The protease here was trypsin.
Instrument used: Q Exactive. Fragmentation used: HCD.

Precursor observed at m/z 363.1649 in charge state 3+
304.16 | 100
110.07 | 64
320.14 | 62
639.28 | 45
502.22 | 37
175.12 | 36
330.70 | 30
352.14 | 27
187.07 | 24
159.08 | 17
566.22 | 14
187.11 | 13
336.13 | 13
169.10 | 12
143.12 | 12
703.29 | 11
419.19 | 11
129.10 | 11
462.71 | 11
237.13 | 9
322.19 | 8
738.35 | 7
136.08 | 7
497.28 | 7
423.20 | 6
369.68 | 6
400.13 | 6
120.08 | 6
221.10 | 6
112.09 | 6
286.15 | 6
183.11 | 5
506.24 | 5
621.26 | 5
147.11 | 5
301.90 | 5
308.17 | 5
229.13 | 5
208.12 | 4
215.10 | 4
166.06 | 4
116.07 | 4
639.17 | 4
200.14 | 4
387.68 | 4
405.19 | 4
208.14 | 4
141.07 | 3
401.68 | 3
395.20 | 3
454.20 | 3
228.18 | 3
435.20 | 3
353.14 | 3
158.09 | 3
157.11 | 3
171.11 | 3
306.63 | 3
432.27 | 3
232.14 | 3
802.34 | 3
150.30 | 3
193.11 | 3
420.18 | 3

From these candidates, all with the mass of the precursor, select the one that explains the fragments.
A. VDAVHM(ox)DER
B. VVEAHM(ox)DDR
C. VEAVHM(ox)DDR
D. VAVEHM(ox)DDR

The answer is A, VDAVHM(ox)DER. Ion types: b and y; matched: 9 for A, 1 for B, 1 for C and 2 for D.

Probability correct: 99%
Fragment matches:
m/z 175.12: y1
m/z 304.16: y2
m/z 419.19: y3
m/z 566.22: y4
m/z 703.29: y5
m/z 352.14: y5^2
m/z 802.34: y6
m/z 401.68: y6^2
m/z 215.10: b2
m/z 157.11: y1-H2O
m/z 158.09: y1-NH3
m/z 286.15: y2-H2O
m/z 502.22: y4-CH4SO
m/z 639.28: y5-CH4SO
m/z 320.14: y5-CH4SO^2
m/z 738.35: y6-CH4SO
m/z 369.68: y6-CH4SO^2
m/z 187.11: a2
m/z 308.17: internal AVH
m/z 400.13: internal HM(ox)D
m/z 423.20: internal DAVH
m/z 110.07: H immonium
m/z 112.09: R-NH3 immonium